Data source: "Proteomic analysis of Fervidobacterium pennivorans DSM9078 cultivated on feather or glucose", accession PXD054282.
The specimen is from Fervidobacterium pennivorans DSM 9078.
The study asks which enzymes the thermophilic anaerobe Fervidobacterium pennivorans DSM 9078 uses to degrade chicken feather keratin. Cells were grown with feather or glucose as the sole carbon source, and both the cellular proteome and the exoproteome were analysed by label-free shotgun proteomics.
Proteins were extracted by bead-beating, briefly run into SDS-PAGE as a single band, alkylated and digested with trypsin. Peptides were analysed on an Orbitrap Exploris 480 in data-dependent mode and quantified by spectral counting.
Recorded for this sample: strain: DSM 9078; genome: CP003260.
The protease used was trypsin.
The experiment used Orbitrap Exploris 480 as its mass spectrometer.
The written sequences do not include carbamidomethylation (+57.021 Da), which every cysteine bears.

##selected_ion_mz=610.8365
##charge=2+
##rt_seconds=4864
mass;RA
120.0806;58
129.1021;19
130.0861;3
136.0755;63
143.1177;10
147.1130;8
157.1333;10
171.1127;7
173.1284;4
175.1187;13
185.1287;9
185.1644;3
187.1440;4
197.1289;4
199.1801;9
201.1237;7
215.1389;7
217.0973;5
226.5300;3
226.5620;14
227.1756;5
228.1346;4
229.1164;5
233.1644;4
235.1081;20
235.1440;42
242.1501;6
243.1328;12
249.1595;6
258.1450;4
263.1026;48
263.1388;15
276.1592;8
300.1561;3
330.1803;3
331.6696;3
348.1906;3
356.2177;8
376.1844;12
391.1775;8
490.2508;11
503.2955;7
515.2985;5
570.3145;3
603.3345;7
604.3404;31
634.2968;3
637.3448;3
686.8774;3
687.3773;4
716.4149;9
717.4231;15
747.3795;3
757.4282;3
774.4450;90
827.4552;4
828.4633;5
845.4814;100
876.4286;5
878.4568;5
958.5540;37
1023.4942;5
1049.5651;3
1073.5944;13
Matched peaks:
y1 +R 175.1187
y4 +NIT 503.2955
y5 +T 604.3404
y6 +L 717.4231
y7 +G 774.4450
y8 +A 845.4814
y10 +DI 1073.5944
b2 +FD 263.1026
b3 +I 376.1844
y8-NH3 828.4633
a2 235.1081
a3 348.1906
int(GL-CO) 143.1177
int(IA-CO) 157.1333
int(GL) 171.1127
int(IA) 185.1287
int(LT-CO) 187.1440
int(LT-H2O) 197.1289
int(DI-CO) 201.1237
int(LT) 215.1389
int(NI) 228.1346
int(DI) 229.1164
int(IAG) 242.1501
int(DIA) 300.1561
immonium F 120.0806
Interpretation: FDIAGLTNITR
Est. probability: 99%
Other candidates: none
PTMs: none
Chemical formula: C54H89N15O17
Theoretical neutral mass: 1219.6561 Da
Precursor error: +1.9 ppm
Explained intensity: 58%
Bonds covered: 8 of 10
Source protein: UDP-N-acetylmuramyl-tripeptide synthetase (murE, H9UAV4)
Species: Fervidobacterium pennivorans
Order not fixed by the main ion series: N8-T10